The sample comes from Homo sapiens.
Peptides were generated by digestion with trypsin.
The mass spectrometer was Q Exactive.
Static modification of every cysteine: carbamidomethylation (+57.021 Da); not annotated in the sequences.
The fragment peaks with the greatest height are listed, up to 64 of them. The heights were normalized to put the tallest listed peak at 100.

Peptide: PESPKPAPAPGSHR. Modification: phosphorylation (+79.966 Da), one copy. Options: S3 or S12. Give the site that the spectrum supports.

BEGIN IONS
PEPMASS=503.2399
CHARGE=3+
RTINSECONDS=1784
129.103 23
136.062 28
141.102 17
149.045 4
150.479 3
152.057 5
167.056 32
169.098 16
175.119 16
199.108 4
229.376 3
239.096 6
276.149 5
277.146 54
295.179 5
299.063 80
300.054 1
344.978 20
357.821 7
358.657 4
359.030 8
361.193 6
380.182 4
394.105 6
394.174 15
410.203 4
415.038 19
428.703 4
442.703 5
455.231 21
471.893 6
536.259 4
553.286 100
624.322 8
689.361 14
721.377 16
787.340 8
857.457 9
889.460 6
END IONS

Localization to S3 is in line with y5^2 at 277.146, y5 at 553.286 and y7 at 721.377; localization to S12 is not. Modified at S3: PES(ph)PKPAPAPGSHR.

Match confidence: 99%
Peak annotations:
141.102: int PA-CO
169.098: int PA
175.119: y1
199.108: a2
277.146: y5^2
358.657: b6^2
361.193: y7^2
394.105: b3
394.174: b7^2
410.203: int PAPGS
442.703: b8^2
536.259: y5-NH3
553.286: y5
624.322: y6
689.361: b7-H3PO4
721.377: y7
787.340: b7
857.457: b9-H3PO4
889.460: y9